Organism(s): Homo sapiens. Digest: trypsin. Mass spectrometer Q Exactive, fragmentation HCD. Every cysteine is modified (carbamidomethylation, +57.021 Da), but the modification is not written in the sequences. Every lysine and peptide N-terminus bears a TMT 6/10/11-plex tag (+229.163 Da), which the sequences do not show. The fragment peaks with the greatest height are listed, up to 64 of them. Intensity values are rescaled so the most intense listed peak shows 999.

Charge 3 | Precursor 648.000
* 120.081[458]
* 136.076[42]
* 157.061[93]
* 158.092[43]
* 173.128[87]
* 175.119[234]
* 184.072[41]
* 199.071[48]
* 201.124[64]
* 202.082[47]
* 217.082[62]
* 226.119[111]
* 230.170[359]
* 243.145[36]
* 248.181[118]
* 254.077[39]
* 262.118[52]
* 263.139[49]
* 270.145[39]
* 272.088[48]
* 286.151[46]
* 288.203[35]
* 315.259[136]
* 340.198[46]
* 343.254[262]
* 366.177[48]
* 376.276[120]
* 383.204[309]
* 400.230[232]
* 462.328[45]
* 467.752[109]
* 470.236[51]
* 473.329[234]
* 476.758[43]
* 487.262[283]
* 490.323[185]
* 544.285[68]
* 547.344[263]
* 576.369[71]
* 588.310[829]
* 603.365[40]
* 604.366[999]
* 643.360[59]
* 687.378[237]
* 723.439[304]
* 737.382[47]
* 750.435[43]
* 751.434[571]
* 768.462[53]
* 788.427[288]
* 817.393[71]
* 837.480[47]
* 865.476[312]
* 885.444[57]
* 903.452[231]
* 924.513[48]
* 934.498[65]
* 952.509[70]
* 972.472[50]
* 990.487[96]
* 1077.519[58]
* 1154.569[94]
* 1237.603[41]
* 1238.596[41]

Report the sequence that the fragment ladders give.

A neutral mass of 1940.978 Da follows from the precursor at m/z 648.000 with charge 3+.

y series read C-terminus first; origin at water plus a proton (19.018):
y1 175.119: +156.101 = R
y3 400.230: +225.111 = a gap that may be P + Q (this step gives no order)
y4 487.262: +87.032 = S
y5 588.310: +101.048 = T
y6 687.378: +99.068 = V
y7 788.427: +101.049 = T
y8 903.452: +115.025 = D
y9 990.487: +87.035 = S
y10 1077.519: +87.032 = S
Last y -> MH+ (whole peptide): 864.47 = unidentified residues

With a proton (1.007) as the starting point, the b ladder from the N-terminus reads:
b1 343.254: +342.247 = L/I with the terminal +229.16
b2 490.323: +147.069 = F
b3 547.344: +57.021 = G
b4 604.366: +57.022 = G
b5 751.434: +147.068 = F
b6 865.476: +114.042 = N
b7 952.509: +87.033 = S
b9 1154.569: +202.060 = a gap that may be A + M, or D + S (this step gives no order)

Combined: LFGGFNSSDTVTS<gap 225.111>R. These steps give only the mass of each gap. Read L as L or I.

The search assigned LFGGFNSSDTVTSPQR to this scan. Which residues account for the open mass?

225.111: PQ, 225.111 by calculation
Total: 1940.979 Da calculated, 1940.978 Da from the precursor.

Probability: 0.99
Peak assignments: F immonium (120.081); y1-NH3 (158.092); internal-TV-CO (173.128); y1 (175.119); internal-NS-H2O (184.072); internal-DT-H2O (199.071); internal-TV (201.124); internal-NS (202.082); internal-DT (217.082); internal-PQ (226.119); tag ion (230.170); internal-FN (262.118); y2-NH3 (286.151); a1 (315.259); b1 (343.254); y3-NH3 (383.204); y3 (400.230); a2 (462.328); y4-NH3 (470.236); y4 (487.262); b2 (490.323); b3 (547.344); a4 (576.369); y5 (588.310); b4 (604.366); y6 (687.378); a5 (723.439); b5 (751.434); y7 (788.427); a6 (837.480); b6 (865.476); y8-H2O (885.444); y8 (903.452); a7 (924.513); b7-H2O (934.498); b7 (952.509); y9-H2O (972.472); y9 (990.487); y10 (1077.519); b9 (1154.569); b10-H2O (1237.603); b10-NH3 (1238.596)